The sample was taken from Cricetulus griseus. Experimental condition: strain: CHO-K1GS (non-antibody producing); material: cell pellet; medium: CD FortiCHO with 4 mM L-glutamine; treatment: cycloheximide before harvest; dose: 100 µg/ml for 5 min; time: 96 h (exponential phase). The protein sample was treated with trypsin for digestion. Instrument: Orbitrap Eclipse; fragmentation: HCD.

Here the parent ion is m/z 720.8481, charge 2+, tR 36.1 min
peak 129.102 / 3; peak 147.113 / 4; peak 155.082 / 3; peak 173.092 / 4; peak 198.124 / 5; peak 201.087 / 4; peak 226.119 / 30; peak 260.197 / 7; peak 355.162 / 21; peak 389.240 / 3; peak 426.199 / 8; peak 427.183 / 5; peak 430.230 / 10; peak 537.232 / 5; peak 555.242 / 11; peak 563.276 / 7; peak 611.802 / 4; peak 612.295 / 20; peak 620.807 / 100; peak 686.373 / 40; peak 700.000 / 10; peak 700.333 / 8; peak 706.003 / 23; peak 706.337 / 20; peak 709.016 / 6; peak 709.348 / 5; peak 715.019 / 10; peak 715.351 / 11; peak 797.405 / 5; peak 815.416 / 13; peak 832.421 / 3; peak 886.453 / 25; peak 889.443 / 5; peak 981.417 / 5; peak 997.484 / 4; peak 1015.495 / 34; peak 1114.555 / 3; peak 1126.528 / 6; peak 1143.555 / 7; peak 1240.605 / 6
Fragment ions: y11²⁺ 620.81, y6 686.37, y9 1015.50, int(PQ) 226.12, y8 886.45, int(PQE) 355.16, y11-NH3²⁺ 612.30, y7 815.42, b5 555.24, b4 426.20, y10 1143.56, y10-H2O²⁺ 563.28, y2 260.20, y11 1240.61, y10-NH3 1126.53, y7-H2O 797.41, int(PQ-CO) 198.12, int(EAEP) 427.18, b5-H2O 537.23, y9-H2O 997.48, y11-H2O²⁺ 611.80, y1 147.11, b2 201.09, a2 173.09, y3 389.24, y1-H2O 129.10
Best hit: EAPQEAEPAEELK
Confidence: confident
Close rivals: none
PTMs: none; Chemical formula: C61H97N15O25; Error: +2.5 ppm; Matched intensity: 76%; Bond coverage: 9 of 12